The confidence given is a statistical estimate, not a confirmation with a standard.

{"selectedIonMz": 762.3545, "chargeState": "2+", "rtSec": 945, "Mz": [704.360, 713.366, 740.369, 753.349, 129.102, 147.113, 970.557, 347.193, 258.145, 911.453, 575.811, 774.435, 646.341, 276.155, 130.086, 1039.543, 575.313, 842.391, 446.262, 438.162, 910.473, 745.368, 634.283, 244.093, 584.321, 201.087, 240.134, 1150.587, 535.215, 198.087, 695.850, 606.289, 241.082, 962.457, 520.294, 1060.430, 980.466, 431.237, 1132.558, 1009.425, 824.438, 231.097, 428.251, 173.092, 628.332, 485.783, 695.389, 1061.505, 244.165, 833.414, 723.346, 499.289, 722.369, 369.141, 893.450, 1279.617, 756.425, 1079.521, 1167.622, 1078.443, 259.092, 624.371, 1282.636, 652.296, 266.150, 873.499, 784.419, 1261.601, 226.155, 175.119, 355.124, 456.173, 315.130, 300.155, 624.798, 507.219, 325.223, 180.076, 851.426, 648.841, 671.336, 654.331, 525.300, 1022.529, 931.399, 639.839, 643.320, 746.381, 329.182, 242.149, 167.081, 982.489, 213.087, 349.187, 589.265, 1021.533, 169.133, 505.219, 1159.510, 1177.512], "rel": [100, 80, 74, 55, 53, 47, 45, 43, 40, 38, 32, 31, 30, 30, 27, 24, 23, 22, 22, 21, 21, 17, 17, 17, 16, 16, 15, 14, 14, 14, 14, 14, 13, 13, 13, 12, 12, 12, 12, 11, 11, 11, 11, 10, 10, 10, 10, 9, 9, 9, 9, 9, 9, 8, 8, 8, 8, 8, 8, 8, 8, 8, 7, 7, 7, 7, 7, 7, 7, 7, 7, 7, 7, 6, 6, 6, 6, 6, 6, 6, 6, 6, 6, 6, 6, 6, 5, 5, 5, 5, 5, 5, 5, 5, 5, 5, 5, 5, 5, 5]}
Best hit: EEQS(+79.97)PVKAEVAEK
Confidence in the match: very strong, 99%
Molecular formula: C61H103N16O27P
Intensity explained: 49%
Bond coverage: 9 of 12
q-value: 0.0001
Taxon: Mus musculus
Stretches of unproven order: Q3-S4, A8-E9
Annotation: p-H3PO4^2 (713.366), p-H2O^2 (753.349), y1-H2O (129.102), y1 (147.113), y9 (970.557), y3 (347.193), y2-H2O (258.145), y7 (774.435), y6 (646.341), y2 (276.155), y1-NH3 (130.086), y4 (446.262), y11-H3PO4^2 (584.321), int AE (201.087), b2-H2O (241.082), y10-H3PO4^2 (520.294), b9-H2O (1060.430), b9-H3PO4 (980.466), a2 (231.097), y4-H2O (428.251), int AE-CO (173.092), y6-H2O (628.332), y9^2 (485.783), b3-H2O (369.141), b12-H3PO4 (1279.617), y7-H2O (756.425), b9 (1078.443), b2 (259.092), int PVKAEV (624.371), b6-H3PO4 (652.296), y8 (873.499), b4-H3PO4 (456.173), int AEV (300.155), y11-NH3^2 (624.798), int PVK (325.223), b8-H3PO4 (851.426), y12-H3PO4^2 (648.841), int PVKAE (525.300), b8-H2O (931.399), y3-H2O (329.182), b10^2 (589.265), b10-H2O (1159.510), b10 (1177.512)

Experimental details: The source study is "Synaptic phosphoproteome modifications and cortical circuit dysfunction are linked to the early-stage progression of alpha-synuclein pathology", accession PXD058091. The origin of the sample is Mus musculus. Recorded for this sample: strain: C57; material: sensorimotor cortex homogenate; treatment: alpha-synuclein preformed fibrils; time: 3 months post-injection; extract: phosphopeptide enrichment (PolyMAC). Protein digestion was performed with trypsin. Fragmentation by HCD; spectra measured on Orbitrap Fusion Lumos.